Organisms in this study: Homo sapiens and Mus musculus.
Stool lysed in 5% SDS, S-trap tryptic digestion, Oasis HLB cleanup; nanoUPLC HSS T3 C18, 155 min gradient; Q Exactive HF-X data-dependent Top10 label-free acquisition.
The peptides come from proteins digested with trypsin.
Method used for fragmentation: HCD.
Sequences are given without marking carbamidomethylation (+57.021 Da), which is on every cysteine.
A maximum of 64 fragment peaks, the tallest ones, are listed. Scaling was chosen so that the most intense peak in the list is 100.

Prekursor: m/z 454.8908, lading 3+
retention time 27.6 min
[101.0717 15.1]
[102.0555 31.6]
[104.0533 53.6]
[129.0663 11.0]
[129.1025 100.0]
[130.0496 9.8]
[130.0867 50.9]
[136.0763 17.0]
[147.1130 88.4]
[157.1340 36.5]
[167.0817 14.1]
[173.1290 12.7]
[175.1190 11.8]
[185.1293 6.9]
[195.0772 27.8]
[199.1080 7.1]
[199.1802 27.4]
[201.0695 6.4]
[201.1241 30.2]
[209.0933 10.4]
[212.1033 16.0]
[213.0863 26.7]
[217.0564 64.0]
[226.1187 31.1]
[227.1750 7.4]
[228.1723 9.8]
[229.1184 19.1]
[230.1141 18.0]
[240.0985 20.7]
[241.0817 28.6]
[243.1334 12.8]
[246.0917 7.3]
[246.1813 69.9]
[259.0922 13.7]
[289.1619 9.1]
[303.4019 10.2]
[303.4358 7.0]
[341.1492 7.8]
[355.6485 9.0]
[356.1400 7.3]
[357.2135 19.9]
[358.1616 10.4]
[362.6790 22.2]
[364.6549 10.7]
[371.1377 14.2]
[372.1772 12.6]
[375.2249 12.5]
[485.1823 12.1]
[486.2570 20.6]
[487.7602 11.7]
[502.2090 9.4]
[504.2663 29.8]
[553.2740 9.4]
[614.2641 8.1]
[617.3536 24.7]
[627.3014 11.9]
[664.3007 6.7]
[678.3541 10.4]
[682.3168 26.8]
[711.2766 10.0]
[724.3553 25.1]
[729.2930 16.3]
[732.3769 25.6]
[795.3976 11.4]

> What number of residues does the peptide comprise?
11 residues.

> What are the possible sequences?
- QEMNKDLEEVK (confidence 0.99)

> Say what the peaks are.
y1: 147.1130
y2: 246.1813
y3: 375.2249
y4: 504.2663
y5: 617.3536
y6: 732.3769
y8²⁺: 487.7602
y1-H2O: 129.1025
y1-NH3: 130.0867
y2-H2O: 228.1723
y3-H2O: 357.2135
y4-H2O: 486.2570
b2-H2O: 240.0985
b2-NH3: 241.0817
b3-H2O: 371.1377
b4-H2O: 485.1823
b5-NH3: 614.2641
b6-NH3: 729.2930
b6-H2O²⁺: 364.6549
a1: 101.0717
a2: 230.1141
DL-CO internal: 201.1241
DL internal: 229.1184
LE internal: 243.1334
MN internal: 246.0917
EE internal: 259.0922
DLE internal: 358.1616
LEE internal: 372.1772
imm E: 102.0555
imm M: 104.0533

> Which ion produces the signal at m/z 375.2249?
The signal at m/z 375.2249 is annotated y3: the last 3 residues (EVK), charge 1+.

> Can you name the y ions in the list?
y1, y2, y3, y4, y5, y6 and y8.

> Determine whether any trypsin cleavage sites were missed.
1 (after K5).

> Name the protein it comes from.
Apolipoprotein A-I (Apoa1, Q00623, Mus musculus), residues 107 to 117.